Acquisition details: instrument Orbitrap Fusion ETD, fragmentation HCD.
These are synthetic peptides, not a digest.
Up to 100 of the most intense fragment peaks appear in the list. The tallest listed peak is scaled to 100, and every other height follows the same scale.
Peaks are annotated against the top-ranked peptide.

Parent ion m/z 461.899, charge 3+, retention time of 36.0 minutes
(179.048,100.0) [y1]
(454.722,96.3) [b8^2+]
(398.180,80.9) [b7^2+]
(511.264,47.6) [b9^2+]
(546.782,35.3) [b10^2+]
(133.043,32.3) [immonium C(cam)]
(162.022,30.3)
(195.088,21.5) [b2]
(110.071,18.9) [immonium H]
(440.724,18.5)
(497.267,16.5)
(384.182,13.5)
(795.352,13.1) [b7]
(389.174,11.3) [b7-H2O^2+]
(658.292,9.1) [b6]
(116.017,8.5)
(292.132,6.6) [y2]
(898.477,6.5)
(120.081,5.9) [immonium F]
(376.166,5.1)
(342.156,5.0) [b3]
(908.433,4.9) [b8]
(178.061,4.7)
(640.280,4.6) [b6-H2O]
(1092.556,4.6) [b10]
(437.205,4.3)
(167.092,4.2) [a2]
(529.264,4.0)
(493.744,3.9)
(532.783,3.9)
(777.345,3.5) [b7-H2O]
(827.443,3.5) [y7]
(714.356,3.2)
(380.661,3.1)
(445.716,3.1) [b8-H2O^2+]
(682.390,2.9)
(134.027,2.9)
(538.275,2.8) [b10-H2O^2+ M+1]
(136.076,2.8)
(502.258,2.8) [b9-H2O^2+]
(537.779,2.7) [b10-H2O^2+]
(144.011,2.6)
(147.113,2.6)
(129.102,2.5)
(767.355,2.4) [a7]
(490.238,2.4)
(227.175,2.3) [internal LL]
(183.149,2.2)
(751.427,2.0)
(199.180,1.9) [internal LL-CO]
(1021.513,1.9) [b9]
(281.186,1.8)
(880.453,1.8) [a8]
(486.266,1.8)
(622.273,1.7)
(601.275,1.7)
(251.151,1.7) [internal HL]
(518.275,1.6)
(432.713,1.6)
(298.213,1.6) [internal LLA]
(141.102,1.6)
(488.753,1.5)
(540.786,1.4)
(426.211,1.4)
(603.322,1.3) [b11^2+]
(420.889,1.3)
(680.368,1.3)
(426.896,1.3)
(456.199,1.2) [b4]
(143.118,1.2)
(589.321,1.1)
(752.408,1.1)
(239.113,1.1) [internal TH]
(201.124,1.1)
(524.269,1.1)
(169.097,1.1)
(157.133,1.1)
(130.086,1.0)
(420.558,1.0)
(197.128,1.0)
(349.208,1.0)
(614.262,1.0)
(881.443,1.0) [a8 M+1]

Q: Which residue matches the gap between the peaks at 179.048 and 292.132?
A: They sit 113.084 apart, and that matches leucine or isoleucine (L/I) (residue mass 113.084).

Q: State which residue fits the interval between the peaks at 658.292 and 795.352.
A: Gap 137.060: histidine (H), residue mass 137.059.

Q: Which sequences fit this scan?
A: GHFNTTHLLALC[Carbamidomethyl]
Reliability: confident, 99%

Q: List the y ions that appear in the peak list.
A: y1, y2 and y7.